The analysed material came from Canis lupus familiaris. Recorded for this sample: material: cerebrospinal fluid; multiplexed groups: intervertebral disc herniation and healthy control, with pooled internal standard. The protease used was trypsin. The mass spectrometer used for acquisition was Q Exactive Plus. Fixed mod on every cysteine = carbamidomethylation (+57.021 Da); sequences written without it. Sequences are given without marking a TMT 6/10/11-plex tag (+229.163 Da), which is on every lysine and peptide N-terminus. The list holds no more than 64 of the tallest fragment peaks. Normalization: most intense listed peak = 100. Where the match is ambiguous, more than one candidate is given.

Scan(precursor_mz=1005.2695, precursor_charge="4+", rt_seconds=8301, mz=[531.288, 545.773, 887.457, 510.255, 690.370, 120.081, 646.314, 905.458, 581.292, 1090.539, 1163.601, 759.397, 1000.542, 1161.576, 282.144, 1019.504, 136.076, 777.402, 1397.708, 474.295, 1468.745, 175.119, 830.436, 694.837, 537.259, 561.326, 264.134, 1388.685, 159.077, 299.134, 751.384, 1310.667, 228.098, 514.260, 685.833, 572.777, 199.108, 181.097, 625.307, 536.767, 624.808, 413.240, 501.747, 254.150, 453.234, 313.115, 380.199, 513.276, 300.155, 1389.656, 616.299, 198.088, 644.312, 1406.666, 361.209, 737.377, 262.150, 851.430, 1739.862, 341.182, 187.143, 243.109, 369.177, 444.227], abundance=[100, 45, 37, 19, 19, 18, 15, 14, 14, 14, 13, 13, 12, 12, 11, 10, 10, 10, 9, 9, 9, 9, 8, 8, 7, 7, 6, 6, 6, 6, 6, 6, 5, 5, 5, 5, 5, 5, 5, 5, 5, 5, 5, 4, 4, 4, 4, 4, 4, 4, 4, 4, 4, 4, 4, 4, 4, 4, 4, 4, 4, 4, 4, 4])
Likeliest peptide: MLSESQNAASGTILSPTTLFGTLASFYLGALDPTASR 99%
Modified residues: only the fixed ones | Molecular formula: C175[13C]4H286N43[15N]O58S | Cleavages seen: 22 of 36 | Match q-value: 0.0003 | Order taken from the database: S10-T12, I13-L23, P33-A35
Identified fragments: 120.08 = imm F; 136.08 = imm Y; 159.08 = internal-AS; 175.12 = y1; 181.10 = internal-PT-H2O; 199.11 = internal-PT; 243.11 = internal-QN; 262.15 = y2; 282.14 = internal-PTT-H2O; 300.16 = internal-PTT; 361.21 = b1; 380.20 = y7(2+); 413.24 = internal-PTTL; 444.23 = y9(2+); 474.30 = b2; 513.28 = y5-H2O; 514.26 = y5-NH3; 531.29 = y5; 561.33 = b3; 646.31 = y6; 690.37 = b4; 759.40 = y7; 777.40 = b5; 830.44 = y8; 887.46 = y9; 905.46 = b6; 1000.54 = y10; 1019.50 = b7; 1090.54 = b8; 1161.58 = b9; 1163.60 = y11; 1310.67 = y12; 1389.66 = b12-NH3; 1397.71 = y13; 1406.67 = b12; 1468.75 = y14